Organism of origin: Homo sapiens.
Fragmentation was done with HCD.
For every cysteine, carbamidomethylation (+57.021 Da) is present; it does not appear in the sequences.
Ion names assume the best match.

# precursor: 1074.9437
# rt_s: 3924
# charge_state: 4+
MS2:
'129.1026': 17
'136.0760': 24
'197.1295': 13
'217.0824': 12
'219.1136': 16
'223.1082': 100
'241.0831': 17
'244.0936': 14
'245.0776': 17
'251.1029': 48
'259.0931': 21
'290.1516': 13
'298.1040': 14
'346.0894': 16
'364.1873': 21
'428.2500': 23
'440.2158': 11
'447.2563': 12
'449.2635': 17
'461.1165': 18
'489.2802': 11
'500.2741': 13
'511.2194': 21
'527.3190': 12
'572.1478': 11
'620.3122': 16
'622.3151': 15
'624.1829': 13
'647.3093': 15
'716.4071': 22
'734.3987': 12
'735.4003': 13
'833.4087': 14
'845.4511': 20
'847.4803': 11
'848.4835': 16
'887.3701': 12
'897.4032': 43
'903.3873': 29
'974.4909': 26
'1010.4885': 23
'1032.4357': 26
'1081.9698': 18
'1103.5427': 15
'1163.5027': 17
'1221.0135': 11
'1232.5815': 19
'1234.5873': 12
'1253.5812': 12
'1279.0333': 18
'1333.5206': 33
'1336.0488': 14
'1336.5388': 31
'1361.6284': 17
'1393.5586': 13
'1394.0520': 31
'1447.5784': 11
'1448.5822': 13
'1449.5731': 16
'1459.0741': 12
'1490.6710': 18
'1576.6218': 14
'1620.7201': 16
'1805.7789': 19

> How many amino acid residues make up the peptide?
Its length is 36 residues.

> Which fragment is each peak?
{"489.2802": "y4+", "716.4071": "y7+", "845.4511": "y8+", "974.4909": "y9+", "1103.5427": "y10+", "1232.5815": "y11+", "1361.6284": "y12+", "1490.6710": "y13+", "1805.7789": "y16+", "903.3873": "y16++", "1032.4357": "y18++", "1081.9698": "y19++", "1163.5027": "y20++", "1221.0135": "y21++", "1336.0488": "y23++", "1393.5586": "y24++", "251.1029": "b2+", "364.1873": "b3+", "511.2194": "b4+", "897.4032": "b7+", "1010.4885": "b8+", "1253.5812": "b10+", "129.1026": "y1-H2O+", "1449.5731": "y25-NH3++", "833.4087": "b7-CH4SO+", "223.1082": "a2+", "217.0824": "int(DE-CO)", "241.0831": "int(EE-H2O)", "244.0936": "int(QD)", "245.0776": "int(DE)", "259.0931": "int(EE)", "346.0894": "int(DDD)", "461.1165": "int(DDDD)", "500.2741": "int(KEEI)", "136.0760": "immonium Y", "1336.5388": "y23++ iso1", "1394.0520": "y24++ iso1"}

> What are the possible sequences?
SYLM[Oxidation]KEEIQDEEDDDDYVEEGEEEEEEEEGGLRGEK, almost certain

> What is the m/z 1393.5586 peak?
The m/z 1393.5586 peak is y24++, meaning the last 24 residues (DDDDYVEEGEEEEEEEEGGLRGEK), charge 2+.

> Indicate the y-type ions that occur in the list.
y4, y7, y8, y9, y10, y11, y12, y13, y16, y18, y19, y20, y21, y23 and y24.

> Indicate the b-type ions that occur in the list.
b2, b3, b4, b7, b8 and b10.